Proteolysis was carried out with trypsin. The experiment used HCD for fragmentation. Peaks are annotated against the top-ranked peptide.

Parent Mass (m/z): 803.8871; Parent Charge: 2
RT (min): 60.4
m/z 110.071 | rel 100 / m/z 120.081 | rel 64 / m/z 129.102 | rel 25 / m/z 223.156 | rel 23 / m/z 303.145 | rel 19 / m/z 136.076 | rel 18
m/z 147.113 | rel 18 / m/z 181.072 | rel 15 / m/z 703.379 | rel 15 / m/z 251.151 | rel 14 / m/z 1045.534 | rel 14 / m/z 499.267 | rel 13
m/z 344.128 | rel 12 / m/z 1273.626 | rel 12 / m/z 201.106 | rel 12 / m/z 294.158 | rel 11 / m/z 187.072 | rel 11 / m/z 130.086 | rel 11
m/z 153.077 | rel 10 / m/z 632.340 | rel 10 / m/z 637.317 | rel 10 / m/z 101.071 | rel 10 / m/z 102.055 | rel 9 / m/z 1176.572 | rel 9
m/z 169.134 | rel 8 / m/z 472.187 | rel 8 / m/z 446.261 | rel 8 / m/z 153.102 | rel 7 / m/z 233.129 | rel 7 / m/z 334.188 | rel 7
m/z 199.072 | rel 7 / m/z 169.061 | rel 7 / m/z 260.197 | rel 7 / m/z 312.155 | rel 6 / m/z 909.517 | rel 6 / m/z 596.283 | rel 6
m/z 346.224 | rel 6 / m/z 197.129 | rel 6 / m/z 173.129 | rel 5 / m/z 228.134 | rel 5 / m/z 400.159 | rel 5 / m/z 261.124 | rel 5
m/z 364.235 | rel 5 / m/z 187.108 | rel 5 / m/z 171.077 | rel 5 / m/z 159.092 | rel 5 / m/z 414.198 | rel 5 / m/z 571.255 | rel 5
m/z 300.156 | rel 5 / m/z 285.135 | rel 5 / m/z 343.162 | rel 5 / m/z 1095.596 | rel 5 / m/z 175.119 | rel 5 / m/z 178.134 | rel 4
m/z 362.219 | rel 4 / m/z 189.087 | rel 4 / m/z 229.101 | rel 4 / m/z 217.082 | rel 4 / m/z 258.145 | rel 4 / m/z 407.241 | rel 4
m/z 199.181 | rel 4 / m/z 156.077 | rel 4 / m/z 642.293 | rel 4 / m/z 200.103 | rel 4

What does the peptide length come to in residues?
Length: 14 residues.

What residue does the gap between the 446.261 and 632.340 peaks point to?
The match is tryptophan (W): gap 186.079, residue mass 186.079.

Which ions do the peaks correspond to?
y1 +K 147.113; y2 +I 260.197; y4 +GE 446.261; y5 +W 632.340; y6 +A 703.379; y9 +DQV 1045.534; y10 +M 1176.572; y11 +P 1273.626; y11++ 637.317; b2 +EG 187.072; y1-H2O 129.102; y1-NH3 130.086; b2-H2O 169.061; a1 102.055; int(GEI) 300.156; int(DQV) 343.162; int(PMD) 344.128; int(DQVA) 414.198; int(PMDQ) 472.187; int(PMDQV) 571.255; int(PMDQVA) 642.293; imm Q 101.071; imm F 120.081; imm W 159.092

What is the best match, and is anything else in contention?
1) EGFPMDQVAWGEIK (confidence 99%)

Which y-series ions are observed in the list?
y1, y2, y4, y5, y6, y9, y10 and y11.